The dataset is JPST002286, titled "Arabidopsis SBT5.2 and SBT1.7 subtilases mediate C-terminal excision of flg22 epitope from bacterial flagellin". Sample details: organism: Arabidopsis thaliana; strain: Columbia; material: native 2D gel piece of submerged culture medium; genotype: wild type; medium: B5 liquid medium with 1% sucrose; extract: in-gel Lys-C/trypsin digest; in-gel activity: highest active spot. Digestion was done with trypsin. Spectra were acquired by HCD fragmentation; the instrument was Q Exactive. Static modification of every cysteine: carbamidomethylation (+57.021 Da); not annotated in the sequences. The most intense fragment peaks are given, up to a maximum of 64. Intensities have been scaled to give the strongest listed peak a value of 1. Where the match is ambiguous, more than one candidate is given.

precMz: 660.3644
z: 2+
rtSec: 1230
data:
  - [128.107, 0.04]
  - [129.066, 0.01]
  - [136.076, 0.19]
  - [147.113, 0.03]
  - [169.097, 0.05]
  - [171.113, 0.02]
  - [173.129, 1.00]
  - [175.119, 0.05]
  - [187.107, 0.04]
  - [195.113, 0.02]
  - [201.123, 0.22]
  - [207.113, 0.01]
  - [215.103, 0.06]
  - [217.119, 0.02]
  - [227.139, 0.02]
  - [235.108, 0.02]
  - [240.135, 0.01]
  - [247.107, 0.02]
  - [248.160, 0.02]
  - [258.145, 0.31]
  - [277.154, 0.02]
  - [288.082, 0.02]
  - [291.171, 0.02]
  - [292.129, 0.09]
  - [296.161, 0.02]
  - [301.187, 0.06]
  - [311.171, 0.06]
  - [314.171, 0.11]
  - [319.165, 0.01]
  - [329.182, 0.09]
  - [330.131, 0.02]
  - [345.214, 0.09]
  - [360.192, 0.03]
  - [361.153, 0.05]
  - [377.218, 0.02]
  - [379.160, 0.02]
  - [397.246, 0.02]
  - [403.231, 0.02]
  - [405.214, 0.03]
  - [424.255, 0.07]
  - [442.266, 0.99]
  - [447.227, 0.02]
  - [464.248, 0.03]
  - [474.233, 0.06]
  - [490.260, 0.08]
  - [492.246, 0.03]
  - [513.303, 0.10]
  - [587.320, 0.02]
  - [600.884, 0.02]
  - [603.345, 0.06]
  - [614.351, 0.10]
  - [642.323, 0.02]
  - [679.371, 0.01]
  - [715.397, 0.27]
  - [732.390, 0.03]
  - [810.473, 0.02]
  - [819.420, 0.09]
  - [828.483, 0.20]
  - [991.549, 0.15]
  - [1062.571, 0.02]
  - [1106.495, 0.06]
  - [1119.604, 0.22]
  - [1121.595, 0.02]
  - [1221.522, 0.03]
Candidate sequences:
1. SIGAYLTTAPPTK [99%]
Formula: C60H98N14O19
Mass error: +0.7 ppm
Backbone bonds with an ion: 11 of 12
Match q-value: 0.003
Measured neutral mass: 1318.714 Da
Residues whose order the peaks leave open: S1-I2
Marked peaks: 147.113 -> y1 +K, 248.160 -> y2 +T, 345.214 -> y3 +P, 442.266 -> y4 +P, 513.303 -> y5 +A, 614.351 -> y6 +T, 715.397 -> y7 +T, 828.483 -> y8 +L, 991.549 -> y9 +Y, 1119.604 -> y11 +GA, 201.123 -> b2 +SI, 258.145 -> b3 +G, 329.182 -> b4 +A, 492.246 -> b5 +Y, 424.255 -> y4-H2O, 810.473 -> y8-H2O, 240.135 -> b3-H2O, 311.171 -> b4-H2O, 474.233 -> b5-H2O, 587.320 -> b6-H2O, 173.129 -> a2, 301.187 -> a4, 464.248 -> a5, 129.066 -> internal-GA, 169.097 -> internal-AP, 171.113 -> internal-IG, 195.113 -> internal-PP, 207.113 -> internal-AY-CO, 235.108 -> internal-AY, 277.154 -> internal-YL, 292.129 -> internal-GAY, 296.161 -> internal-PPT, 405.214 -> internal-IGAY, 136.076 -> immonium Y